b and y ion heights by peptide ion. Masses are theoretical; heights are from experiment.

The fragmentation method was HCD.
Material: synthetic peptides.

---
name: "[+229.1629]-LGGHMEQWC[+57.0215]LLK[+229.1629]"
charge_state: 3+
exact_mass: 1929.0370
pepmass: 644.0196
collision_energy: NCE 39
masses: [297.682,376.276,489.360,427.723,491.753,594.356,602.444,762.474,457.297,363.202,854.439,948.554,725.397,982.498,584.792,343.254,664.807,400.276,1076.612,1168.577,1205.655]
heights: [100,86,82,71,68,61,44,41,36,29,16,14,12,10,8,7,6,5,3,1,1]
ann: ["b4(2+)","y1","y2","b6(2+)","b7(2+)","b4","y3","y4","b3","b5(2+)","b6","y5","b5","b7","b8(2+)","b1","b9(2+)","b2","y6","b8","y7"]

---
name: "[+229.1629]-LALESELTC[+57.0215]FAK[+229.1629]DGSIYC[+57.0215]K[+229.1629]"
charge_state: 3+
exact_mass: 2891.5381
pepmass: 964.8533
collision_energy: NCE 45
masses: [343.254,414.291,656.418,872.493,527.375,376.276,699.370,536.306,743.450,956.507,985.577,1071.534,812.454,1086.624,1246.655]
heights: [100,99,43,41,40,32,27,24,23,22,15,9,6,6,3]
ann: ["b1","b2","b4","b6","b3","y1","y3","y2","b5","y6","b7","y7","y4","b8","b9"]

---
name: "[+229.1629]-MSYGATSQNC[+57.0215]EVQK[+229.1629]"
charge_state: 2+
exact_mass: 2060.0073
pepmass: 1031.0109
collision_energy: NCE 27
masses: [376.276,504.334,361.211,611.306,739.365,448.243,603.403,1006.519,840.412,668.328,1221.609,1322.657,732.445,1450.716,1458.619,1557.688,892.476,1055.503,1613.779,1685.746,1700.811,927.444,1134.578,1169.546,1329.577,1393.694]
heights: [100,89,67,56,56,50,50,44,39,33,33,33,22,22,22,22,17,17,17,17,17,11,11,11,11,11]
ann: ["y1","y2","b1","b3","b5","b2","y3","y6","b6","b4","y8","y9","y4","y11","b11","b12","y5","b8","y12","b13","y13","b7","y7","b9","b10","y10"]

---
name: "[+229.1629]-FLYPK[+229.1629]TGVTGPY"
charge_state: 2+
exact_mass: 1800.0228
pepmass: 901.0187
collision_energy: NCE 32
masses: [1148.651,733.445,761.955,682.921,653.386,490.323,377.239,633.387,1311.715,279.134,1424.799,604.876,1364.834,336.155,1051.599,810.482,1208.744,1265.766,1107.697,437.203,1465.882,1522.903,574.829,656.361,694.341,536.271,750.439]
heights: [100,82,82,79,74,63,47,42,34,33,21,14,12,9,8,7,7,7,6,5,5,5,2,2,2,1,1]
ann: ["y9","b9(2+)","b10(2+)","b8(2+)","b3","b2","b1","b7(2+)","y10","y2","y11","b6(2+)","b8","y3","y8","b11(2+)","b6","b7","b5","y4","b9","b10","y9(2+)","y10(2+)","y7","y5","b4"]

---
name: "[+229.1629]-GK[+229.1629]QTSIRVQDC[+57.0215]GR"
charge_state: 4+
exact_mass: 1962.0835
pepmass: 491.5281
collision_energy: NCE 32
masses: [524.647,392.171,480.798,596.998,507.198,410.596,537.340,635.257,734.325,577.991,437.282,175.119,386.758,486.305,596.299,660.328,322.728,232.140,502.259,545.775,367.666,443.619,559.640,318.132]
heights: [100,55,47,27,17,15,14,14,12,11,10,8,8,6,6,5,4,3,3,3,2,2,2,1]
ann: ["b10(3+)","y3","b5(2+)","b12(3+)","y4","b7(3+)","b6(2+)","y5","y6","b11(3+)","b4(2+)","y1","b3(2+)","b9(3+)","y10(2+)","y11(2+)","b2(2+)","y2","y8(2+)","y9(2+)","y6(2+)","b8(3+)","y12(3+)","y5(2+)"]

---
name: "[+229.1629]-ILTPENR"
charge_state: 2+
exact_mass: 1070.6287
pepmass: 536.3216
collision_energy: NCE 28
masses: [289.162,783.481,557.386,729.389,343.254,175.119,456.338,616.305,897.524,515.257]
heights: [100,71,41,33,27,17,17,10,10,7]
ann: ["y2","b5","b3","y6","b1","y1","b2","y5","b6","y4"]